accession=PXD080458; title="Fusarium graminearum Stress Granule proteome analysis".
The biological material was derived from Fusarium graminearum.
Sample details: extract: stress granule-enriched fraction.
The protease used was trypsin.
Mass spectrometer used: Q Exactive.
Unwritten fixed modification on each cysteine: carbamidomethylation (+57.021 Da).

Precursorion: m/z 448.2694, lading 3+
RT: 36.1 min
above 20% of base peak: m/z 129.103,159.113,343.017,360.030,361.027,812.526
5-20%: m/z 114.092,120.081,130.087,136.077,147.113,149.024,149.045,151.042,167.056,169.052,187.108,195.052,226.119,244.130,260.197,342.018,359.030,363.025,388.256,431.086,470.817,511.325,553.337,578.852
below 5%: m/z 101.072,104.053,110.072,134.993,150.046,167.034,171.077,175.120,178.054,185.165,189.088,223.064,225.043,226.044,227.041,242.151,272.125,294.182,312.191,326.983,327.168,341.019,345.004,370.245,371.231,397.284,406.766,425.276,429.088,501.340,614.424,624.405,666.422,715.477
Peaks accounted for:
- y1, 147.11
- y2, 260.20
- y3, 388.26
- y4, 501.34
- y5, 614.42
- y6, 715.48
- y7, 812.53
- y7++, 406.77
- y8++, 470.82
- y10++, 578.85
- b2, 187.11
- y1-H2O, 129.10
- y1-NH3, 130.09
- y3-H2O, 370.25
- y3-NH3, 371.23
- a2, 159.11
- int PTL-H2O, 294.18
- int PTL, 312.19
- int PTLI, 425.28
- int PTLIQ, 553.34
- int PTLIQL, 666.42
- imm Q, 101.07
Best candidate: SVTDKPTLIQLK [confident, 99%]
Calculated mass: 1341.7868 Da | Precursor error: -0.3 ppm | Backbone bonds with an ion: 9 of 11 | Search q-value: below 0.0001 | From protein: Transketolase (FUG_LOCUS179012, A0A4E9DG88) | Protein positions: 237-248 | Taxon: Gibberella zeae